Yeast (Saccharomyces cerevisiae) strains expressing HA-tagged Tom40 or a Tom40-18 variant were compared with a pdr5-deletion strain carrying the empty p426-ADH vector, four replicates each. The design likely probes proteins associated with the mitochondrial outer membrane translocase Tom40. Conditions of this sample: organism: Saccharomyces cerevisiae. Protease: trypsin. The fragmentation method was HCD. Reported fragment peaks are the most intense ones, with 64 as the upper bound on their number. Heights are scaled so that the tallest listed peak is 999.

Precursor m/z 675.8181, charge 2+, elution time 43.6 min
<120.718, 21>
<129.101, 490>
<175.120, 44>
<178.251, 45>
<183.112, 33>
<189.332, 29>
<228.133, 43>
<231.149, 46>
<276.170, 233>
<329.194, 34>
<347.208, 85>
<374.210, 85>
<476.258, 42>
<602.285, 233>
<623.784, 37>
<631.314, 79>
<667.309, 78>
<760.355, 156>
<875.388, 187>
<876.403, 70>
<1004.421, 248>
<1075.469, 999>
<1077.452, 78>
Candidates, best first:
  FKAEDEQEAQR: 99%
Calculated mass: 1349.6212 Da; Mass error: +0.4 ppm; Share of listed intensity explained: 74%; Residues the ladder does not order: Q7-E8, A9-Q10
Fragment assignments: 175.120 -> y1, 276.170 -> b2, 329.194 -> b3-H2O, 347.208 -> b3, 374.210 -> y3, 476.258 -> b4, 602.285 -> y10^2, 631.314 -> y5, 667.309 -> parent-NH3^2, 760.355 -> y6, 875.388 -> y7, 1004.421 -> y8, 1075.469 -> y9